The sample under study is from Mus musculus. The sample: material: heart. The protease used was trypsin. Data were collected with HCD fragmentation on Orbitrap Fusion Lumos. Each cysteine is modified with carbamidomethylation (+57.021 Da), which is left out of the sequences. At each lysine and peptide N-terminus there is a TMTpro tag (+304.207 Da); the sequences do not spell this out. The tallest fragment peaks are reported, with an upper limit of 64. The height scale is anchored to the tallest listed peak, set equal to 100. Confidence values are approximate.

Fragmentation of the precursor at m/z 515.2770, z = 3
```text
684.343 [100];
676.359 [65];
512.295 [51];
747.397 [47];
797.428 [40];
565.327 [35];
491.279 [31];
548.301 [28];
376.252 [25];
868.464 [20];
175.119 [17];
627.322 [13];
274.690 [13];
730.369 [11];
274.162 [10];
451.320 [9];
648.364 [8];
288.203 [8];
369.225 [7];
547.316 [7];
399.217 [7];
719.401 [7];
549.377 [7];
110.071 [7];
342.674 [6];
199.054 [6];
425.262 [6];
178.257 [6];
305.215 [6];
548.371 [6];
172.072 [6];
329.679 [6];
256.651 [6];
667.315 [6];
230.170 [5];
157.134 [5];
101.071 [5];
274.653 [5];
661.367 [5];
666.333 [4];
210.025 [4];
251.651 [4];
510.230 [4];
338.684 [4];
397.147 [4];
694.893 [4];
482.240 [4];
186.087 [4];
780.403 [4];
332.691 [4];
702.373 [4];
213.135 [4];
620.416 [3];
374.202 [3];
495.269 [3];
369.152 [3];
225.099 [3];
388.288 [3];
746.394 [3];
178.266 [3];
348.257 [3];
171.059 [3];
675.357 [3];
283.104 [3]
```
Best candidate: ADGQALGDSHLR
Certainty: 99%
Modified residues: only the fixed ones | Formula: C58[13C]7H107N19[15N]2O22 | Calculated mass: 1542.8075 Da | Precursor error: +1.1 ppm | Share of listed intensity explained: 74% | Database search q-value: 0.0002 | Neutral mass: 1542.809 Da | Residues the ladder does not order: none
Annotated peaks:
y1	175.119
y2	288.203
y3	425.262
y3(2+)	213.135
y4	512.295
y4(2+)	256.651
y5	627.322
y6	684.343
y6(2+)	342.674
y7	797.428
y7(2+)	399.217
y8	868.464
b1	376.252
b2	491.279
b3	548.301
b4	676.359
b5	747.397
y4-NH3	495.269
y6-H2O	666.333
y6-NH3	667.315
y7-NH3	780.403
b5-NH3	730.369
a1	348.257
a4	648.364
a5	719.401
GQ internal	186.087
SH internal	225.099
GDSH internal	397.147
Imm-Q	101.071
Imm-H	110.071
tag ion	305.215